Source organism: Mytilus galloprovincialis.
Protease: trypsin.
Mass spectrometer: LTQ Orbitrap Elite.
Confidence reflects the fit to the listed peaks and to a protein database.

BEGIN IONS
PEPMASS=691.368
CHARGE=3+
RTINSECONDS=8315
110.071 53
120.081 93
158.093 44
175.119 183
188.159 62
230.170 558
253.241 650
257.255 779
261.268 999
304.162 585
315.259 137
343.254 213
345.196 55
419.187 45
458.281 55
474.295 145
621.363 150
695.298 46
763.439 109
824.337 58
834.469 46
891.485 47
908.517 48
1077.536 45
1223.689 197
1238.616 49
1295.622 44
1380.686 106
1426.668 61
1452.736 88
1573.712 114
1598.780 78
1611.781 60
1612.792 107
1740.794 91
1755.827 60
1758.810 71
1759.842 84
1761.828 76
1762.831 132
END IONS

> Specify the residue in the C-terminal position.
R, that is, arginine.

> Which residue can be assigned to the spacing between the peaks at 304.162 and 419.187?
A gap of 115.025 fits aspartate (D), residue mass 115.027.

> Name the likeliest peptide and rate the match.
* (tmt)-LMFAAAGK(tmt)EFEDER (confidence 99%)

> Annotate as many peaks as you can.
y1 175.119, y2 304.162, y3 419.187, y5 695.298, y6 824.337, y8 1238.616, y10 1380.686, y12 1598.780, b1 343.254, b2 474.295, b3 621.363, b5 763.439, b6 834.469, b7 891.485, y1-NH3 158.093, a1 315.259, imm. F 120.081, intact tag 230.170

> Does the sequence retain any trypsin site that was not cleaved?
Missed after K8; count 1.

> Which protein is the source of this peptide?
Prostaglandin-H2 D-isomerase / glutathione transferase (MGAL_10B038713, A0A8B6HD59), residues 20 to 33 (shared; other genes: 1).

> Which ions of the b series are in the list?
b1, b2, b3, b5, b6 and b7.

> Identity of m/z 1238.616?
The peak at m/z 1238.616 is assigned to y8, which represents the last 8 residues (GKEFEDER), charge 1+.